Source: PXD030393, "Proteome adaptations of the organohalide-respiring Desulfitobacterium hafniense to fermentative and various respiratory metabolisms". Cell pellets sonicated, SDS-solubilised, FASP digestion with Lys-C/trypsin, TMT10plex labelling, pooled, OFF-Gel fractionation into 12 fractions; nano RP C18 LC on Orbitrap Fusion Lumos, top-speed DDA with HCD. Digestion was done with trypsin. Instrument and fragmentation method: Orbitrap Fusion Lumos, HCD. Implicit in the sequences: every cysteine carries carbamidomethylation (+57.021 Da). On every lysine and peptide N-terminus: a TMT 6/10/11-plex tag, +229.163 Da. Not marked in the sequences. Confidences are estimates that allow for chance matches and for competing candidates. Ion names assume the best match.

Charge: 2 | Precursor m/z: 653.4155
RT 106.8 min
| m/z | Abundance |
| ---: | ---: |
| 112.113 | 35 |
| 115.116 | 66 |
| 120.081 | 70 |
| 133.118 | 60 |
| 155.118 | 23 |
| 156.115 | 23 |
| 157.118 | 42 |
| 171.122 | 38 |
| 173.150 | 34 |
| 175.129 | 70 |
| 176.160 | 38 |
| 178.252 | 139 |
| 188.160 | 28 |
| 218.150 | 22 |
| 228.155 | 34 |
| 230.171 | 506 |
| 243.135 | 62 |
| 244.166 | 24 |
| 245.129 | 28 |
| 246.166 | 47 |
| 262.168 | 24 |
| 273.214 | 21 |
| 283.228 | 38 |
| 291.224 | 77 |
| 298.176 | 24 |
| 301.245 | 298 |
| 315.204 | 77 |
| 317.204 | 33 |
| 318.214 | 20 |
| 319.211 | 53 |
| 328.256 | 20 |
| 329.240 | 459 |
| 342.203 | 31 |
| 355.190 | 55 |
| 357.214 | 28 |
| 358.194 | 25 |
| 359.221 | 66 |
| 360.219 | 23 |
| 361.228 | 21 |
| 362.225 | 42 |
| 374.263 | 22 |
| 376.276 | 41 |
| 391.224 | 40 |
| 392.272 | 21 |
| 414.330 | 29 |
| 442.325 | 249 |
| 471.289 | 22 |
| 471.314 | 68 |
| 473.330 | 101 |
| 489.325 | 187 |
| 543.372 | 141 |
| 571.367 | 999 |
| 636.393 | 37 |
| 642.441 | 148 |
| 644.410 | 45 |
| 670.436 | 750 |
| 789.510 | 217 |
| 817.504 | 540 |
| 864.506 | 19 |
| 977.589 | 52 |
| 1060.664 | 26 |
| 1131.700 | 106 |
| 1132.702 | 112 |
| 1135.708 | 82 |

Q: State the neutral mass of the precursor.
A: 1304.816 Da, where the mass equals 2 times (m/z − 1.00728).

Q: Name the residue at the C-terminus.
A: K = lysine.

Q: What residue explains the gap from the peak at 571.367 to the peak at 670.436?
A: The residue mass of valine (V) is 99.068, which matches the gap of 99.069.

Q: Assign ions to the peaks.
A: {"376.276": "y1", "489.325": "y2", "636.393": "y3", "864.506": "y5", "977.589": "y6", "329.240": "b1", "442.325": "b2", "571.367": "b3", "670.436": "b4", "817.504": "b5", "471.314": "y2-H2O", "301.245": "a1", "414.330": "a2", "543.372": "a3", "642.441": "a4", "789.510": "a5", "644.410": "precursor-H2O++", "243.135": "internal-LE", "342.203": "internal-LEV", "120.081": "imm. F", "230.171": "tag ion"}

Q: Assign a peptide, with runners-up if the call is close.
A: VLEVFP[+15.9949]K - probable

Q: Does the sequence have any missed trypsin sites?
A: No missed cleavages.

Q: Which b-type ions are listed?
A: b1, b2, b3, b4 and b5.

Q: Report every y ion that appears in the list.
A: y1, y2, y3, y5 and y6.